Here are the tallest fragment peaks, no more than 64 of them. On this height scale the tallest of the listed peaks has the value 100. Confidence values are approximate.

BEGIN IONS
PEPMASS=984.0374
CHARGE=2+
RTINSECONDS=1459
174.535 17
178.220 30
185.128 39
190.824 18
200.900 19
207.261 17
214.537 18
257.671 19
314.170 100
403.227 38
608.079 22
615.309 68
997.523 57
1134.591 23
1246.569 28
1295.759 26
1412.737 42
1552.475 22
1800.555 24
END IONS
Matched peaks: 314.17 b3; 615.31 y6; 997.52 y10; 1412.74 y14; 185.13 b2; 403.23 y4
Putative peptide: IAEIKSAEKPALTPDANAK, probability 90%
Precursor mass error: -6.7 ppm
Explained intensity: 55%
Protein: Aconitase (Fjoh_1951, A5FII7)
Measured neutral mass: 1966.060 Da

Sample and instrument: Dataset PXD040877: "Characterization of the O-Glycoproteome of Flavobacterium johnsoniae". Organism of origin: Flavobacterium johnsoniae UW101. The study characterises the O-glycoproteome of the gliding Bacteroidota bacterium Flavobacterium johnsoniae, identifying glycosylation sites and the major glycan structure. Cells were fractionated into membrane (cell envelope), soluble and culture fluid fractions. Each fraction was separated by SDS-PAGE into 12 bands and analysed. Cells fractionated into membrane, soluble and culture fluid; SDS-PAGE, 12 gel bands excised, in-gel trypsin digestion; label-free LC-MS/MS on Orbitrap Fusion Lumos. Experimental condition: strain: UW101; material: soluble fraction; extract: SDS-PAGE gel bands, trypsin digest. For digestion, trypsin was used. Data were collected on Orbitrap Fusion Lumos.